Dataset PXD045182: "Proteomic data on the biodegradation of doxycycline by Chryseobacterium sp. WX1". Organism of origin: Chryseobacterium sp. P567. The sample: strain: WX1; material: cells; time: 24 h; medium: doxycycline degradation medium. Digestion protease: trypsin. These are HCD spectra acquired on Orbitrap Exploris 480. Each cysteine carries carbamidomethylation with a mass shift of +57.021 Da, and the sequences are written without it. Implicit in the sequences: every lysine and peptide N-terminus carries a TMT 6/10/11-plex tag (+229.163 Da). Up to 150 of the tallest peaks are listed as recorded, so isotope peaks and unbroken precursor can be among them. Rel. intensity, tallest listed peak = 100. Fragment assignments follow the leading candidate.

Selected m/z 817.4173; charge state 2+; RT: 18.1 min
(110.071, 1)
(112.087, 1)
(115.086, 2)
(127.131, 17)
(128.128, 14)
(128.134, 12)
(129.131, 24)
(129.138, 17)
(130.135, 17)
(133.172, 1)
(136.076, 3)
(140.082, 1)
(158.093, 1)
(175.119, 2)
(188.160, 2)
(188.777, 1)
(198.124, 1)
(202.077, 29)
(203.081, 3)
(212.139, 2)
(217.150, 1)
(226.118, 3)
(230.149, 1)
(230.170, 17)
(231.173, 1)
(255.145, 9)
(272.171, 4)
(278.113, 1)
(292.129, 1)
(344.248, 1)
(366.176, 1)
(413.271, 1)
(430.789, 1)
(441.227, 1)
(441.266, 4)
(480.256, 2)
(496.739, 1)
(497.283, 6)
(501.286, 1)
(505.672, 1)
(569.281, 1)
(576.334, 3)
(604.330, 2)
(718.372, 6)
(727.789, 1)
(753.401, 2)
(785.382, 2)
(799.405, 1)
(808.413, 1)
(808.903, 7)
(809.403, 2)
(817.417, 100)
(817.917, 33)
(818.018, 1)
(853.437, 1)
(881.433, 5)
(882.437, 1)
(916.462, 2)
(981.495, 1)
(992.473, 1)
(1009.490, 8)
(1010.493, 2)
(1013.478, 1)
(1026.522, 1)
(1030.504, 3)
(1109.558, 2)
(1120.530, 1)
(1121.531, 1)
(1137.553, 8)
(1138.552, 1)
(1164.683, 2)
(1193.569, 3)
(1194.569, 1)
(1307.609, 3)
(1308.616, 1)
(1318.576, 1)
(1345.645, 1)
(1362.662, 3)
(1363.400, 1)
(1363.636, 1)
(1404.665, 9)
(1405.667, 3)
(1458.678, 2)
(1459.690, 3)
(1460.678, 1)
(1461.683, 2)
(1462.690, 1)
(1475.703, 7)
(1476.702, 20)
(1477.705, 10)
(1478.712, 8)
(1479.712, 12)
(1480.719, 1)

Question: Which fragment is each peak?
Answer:
Imm-R-NH3 112.087
reporter ion 127.131
reporter ion 128.128
reporter ion 128.134
reporter ion 129.131
reporter ion 129.138
reporter ion 130.135
Imm-Y 136.076
y(1)-NH3 158.093
y(1) 175.119
int. QP-CO 198.124
int. QP 226.118
cleaved tag 230.170
cleaved tag isotope 231.173
y(2)-NH3 255.145
y(2) 272.171
int. NY 278.113
int. YQ 292.129
a(2) 413.271
b(2) 441.266
y(4)-NH3 480.256
y(4) 497.283
a(3) 576.334
b(3) 604.330
b(4) 718.372
y(6) 753.401
precursor-H2O(2+) 808.413
precursor-NH3(2+) 808.903
precursor-NH3(2+) isotope 809.403
precursor(2+) 817.417
precursor(2+) isotope 817.917
a(5) 853.437
b(5) 881.433
b(5) isotope 882.437
y(7) 916.462
a(6) 981.495
b(6)-NH3 992.473
b(6) 1009.490
b(6) isotope 1010.493
y(8)-NH3 1013.478
y(8) 1030.504
a(7) 1109.558
b(7)-NH3 1120.530
b(7)-NH3 isotope 1121.531
b(7) 1137.553
b(7) isotope 1138.552
y(9) 1193.569
y(9) isotope 1194.569
y(10) 1307.609
y(10) isotope 1308.616
b(9)-NH3 1345.645
b(9) 1362.662

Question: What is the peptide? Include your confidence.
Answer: PNYNYQQPQPR (prob. 0.99)

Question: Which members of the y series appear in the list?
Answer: y1, y2, y4, y6, y7, y8, y9 and y10.

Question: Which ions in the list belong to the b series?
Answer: b2, b3, b4, b5, b6, b7 and b9.

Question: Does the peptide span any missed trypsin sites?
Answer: Missed sites: 0.

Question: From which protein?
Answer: Prolyl-tRNA synthetase (EU348_08325, A0A411DLE5, Chryseobacterium indologenes), residues 306 to 316.